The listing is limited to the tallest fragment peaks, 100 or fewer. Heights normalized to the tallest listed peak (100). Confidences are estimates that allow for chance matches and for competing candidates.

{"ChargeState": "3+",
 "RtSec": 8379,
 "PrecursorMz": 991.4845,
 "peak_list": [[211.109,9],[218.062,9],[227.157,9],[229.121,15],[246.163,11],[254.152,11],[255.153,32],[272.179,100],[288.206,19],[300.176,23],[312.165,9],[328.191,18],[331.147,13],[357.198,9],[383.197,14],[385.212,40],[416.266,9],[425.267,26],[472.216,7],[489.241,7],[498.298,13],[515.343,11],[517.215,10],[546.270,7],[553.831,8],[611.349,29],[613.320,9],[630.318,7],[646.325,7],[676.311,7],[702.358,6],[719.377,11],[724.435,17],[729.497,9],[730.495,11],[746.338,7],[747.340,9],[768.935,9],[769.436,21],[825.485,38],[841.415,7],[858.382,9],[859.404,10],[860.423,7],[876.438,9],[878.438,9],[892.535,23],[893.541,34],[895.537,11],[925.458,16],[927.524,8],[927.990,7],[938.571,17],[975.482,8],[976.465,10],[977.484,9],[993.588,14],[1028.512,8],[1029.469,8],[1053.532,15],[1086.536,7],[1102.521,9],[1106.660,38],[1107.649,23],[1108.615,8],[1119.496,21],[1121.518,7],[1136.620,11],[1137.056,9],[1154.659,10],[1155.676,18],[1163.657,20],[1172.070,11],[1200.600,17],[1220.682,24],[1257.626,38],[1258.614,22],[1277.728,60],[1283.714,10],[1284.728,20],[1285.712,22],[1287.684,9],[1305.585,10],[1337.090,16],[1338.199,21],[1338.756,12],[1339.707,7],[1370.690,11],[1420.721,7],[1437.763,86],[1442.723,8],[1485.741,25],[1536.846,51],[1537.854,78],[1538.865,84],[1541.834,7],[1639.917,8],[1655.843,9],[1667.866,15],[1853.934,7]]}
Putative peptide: WIGC(cam)LATDSDWMVC(cam)GGGPALTLWHLR (very strong, 99%)
Theoretical neutral mass: 2971.3932 Da | Precursor error: +12.9 ppm | Intensity explained: 45% | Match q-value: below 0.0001 | From protein: THO complex subunit 6 (THOC6, Q86W42) | Organism: Homo sapiens | Residues the ladder does not order: W1-I2, C4-L5, A6-D8, S9-D10, P18-A19, L25-R26
Ions assigned: a2+ (272.179); y2+ (288.206); b2+ (300.176); internal IGC(cam) (331.147); b3+ (357.198); y3+ (425.267); y9++ (553.831); y4+ (611.349); b5+ (630.318); y13++ (719.377); y5+ (724.435); y6+ (825.485); y7+ (938.571); y18++ (1028.512); y9+ (1106.660); b10+ (1119.496); y21++ (1172.070); y12+ (1277.728); b11+ (1305.585); y13-NH3+ (1420.721); y13+ (1437.763); y14+ (1536.846); y14+ isotope (1537.854); y14+ 2nd isotope (1538.865); y15+ (1667.866); y16+ (1853.934)

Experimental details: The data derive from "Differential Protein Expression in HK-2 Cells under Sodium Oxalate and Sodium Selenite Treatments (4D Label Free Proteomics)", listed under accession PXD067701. The sample comes from Homo sapiens. The sample: strain: HK-2; material: cells. Digestion: trypsin. Mass spectrometer Q Exactive, fragmentation HCD.